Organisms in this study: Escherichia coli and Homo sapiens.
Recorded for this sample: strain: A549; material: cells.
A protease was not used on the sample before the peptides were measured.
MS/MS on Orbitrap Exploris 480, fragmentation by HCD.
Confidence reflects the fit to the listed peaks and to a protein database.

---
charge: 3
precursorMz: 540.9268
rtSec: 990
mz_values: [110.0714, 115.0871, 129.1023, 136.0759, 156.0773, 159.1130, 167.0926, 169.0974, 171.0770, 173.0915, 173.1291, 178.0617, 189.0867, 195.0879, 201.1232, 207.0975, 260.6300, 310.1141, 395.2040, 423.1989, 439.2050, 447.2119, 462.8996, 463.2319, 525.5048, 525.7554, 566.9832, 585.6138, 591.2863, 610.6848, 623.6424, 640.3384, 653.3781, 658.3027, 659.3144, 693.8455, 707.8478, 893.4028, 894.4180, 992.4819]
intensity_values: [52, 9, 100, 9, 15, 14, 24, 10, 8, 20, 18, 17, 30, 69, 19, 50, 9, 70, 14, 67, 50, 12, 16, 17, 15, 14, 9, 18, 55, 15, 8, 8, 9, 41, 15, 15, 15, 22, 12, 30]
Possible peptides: {"GHDLPASEKHQDVTS": "secure, 99%"}
Formula: C67H105N21O26
Calculated mass: 1619.7540 Da
Intensity explained: 55%
Bond coverage: 7 of 14
Source protein: Molybdenum cofactor sulfurase (MOCOS, Q96EN8)
Species: Homo sapiens
Neutral mass: 1619.759 Da
Labelled peaks: 110.0714 imm. H, 167.0926 a2, 169.0974 int(PA), 173.1291 int(VT-CO), 189.0867 y2-H2O, 195.0879 b2, 201.1232 int(VT), 207.0975 y2, 260.6300 b5++, 310.1141 b3, 395.2040 a4, 423.1989 b4, 463.2319 int(HDLP), 591.2863 b6, 658.3027 b12++, 707.8478 b13++